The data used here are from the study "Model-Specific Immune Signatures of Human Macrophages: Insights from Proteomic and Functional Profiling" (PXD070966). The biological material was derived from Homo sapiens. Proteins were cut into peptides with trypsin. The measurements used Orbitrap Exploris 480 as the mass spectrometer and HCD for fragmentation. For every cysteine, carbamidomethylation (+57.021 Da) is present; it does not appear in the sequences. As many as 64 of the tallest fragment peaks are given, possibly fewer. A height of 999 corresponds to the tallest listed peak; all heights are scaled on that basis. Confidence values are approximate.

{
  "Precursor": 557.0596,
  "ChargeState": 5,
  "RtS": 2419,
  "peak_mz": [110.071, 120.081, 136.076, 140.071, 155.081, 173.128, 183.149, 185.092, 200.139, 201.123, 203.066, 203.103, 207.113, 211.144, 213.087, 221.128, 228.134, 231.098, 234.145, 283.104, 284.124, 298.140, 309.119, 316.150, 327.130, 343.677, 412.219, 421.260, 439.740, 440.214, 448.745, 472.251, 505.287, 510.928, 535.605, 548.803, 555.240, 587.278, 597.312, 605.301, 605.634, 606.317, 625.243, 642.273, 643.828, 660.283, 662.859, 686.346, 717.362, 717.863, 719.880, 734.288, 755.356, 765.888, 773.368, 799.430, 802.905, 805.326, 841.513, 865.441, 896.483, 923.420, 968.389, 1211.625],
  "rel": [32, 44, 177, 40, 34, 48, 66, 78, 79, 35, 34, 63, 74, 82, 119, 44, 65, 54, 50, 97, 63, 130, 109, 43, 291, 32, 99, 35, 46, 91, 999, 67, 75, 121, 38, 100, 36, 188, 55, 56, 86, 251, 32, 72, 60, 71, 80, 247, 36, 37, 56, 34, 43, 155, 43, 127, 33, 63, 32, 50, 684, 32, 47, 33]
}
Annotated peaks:
* 110.071 = immonium H
* 120.081 = immonium F
* 136.076 = immonium Y
* 207.113 = a(2)
* 234.145 = y(2)
* 510.928 = y(13)^3+
* 605.301 = y(16)^3+
* 605.634 = y(16)^3+ iso1
* 643.828 = y(11)^2+
* 717.362 = y(12)^2+
* 717.863 = y(12)^2+ iso1
* 765.888 = y(13)^2+
* 805.326 = b(7)
* 923.420 = y(8)
* 968.389 = b(8)
ID: AYFHNGDYPGEPFILHHSTSYNSK
Match probability: 90%
Theoretical neutral mass: 2780.2619 Da
Matched intensity: 17%
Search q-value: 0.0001
Organism: Homo sapiens
Another precursor seems to contribute: ETNLDSLPLVDTHSK [z=3] - b(2) 231.098, y(4) 472.251, y(5) 587.278, b(6) 660.283, y(6) 686.346, b(7) 773.368, y(7) 799.430, y(8) 896.483, y(11) 1211.625